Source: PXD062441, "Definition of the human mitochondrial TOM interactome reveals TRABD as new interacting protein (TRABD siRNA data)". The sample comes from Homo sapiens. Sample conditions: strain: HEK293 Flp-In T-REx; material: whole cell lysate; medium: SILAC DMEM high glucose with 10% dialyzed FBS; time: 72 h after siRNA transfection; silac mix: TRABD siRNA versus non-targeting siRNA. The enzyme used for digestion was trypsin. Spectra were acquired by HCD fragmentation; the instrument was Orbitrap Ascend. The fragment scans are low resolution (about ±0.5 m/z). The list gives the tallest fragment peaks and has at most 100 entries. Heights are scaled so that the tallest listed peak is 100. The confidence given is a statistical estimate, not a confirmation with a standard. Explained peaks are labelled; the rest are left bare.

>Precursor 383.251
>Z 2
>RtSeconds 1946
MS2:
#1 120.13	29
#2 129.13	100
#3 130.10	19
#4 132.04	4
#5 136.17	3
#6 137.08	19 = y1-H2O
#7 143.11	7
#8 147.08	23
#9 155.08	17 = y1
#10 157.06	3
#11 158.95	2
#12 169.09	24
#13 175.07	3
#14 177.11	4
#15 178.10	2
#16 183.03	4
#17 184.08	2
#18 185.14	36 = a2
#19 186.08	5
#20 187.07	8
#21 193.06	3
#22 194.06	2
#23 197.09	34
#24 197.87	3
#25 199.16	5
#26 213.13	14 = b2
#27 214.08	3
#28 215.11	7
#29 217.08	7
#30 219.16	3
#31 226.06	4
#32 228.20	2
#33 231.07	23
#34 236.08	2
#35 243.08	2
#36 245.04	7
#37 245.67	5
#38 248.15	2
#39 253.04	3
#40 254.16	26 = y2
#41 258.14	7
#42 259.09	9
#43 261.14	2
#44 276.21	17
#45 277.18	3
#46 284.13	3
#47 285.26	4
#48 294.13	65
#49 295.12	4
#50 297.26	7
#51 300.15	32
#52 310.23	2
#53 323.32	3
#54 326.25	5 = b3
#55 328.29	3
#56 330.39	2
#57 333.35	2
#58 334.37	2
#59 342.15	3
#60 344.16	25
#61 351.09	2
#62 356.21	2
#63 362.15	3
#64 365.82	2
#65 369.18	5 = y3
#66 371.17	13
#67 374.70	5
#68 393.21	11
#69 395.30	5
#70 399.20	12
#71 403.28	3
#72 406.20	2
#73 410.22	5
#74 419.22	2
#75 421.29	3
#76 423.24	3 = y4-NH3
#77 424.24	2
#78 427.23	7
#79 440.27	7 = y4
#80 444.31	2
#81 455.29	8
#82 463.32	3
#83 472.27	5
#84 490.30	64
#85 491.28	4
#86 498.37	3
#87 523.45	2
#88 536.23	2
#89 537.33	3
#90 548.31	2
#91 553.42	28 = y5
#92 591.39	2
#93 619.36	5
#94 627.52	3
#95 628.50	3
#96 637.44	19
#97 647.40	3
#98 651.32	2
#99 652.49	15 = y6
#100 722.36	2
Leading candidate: IVLADVK[Label:13C(6)15N(2)]
Est. probability: 0.90
Formula: C29[13C]6H64N6[15N]2O10 | Intensity explained: 18% | Order not fixed by the main ion series: none